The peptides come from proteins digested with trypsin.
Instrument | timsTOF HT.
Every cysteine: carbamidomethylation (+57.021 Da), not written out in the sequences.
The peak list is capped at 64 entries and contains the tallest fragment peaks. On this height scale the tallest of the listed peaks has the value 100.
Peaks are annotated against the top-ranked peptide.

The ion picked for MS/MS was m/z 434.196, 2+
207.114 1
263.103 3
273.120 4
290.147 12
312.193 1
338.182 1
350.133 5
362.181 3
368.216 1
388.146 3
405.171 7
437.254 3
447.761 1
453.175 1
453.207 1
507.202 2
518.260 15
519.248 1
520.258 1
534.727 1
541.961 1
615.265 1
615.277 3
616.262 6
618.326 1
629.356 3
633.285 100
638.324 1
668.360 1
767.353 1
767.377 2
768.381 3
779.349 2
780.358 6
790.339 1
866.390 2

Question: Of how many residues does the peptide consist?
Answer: The peptide has 7 residues.

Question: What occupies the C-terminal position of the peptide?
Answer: Arginine, written R.

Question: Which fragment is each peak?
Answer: y(2) +DR (290.15), y(3) +D (405.17), y(4) +I (518.26), y(5) +D (633.29), y(6) +F (780.36), b(3) +SFD (350.13), y(2)-NH3 (273.12), y(3)-NH3 (388.15), y(5)-H2O (615.28), y(5)-NH3 (616.26), a(2) (207.11), int FD (263.10)

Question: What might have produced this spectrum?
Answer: SFDIDDR, probability 99%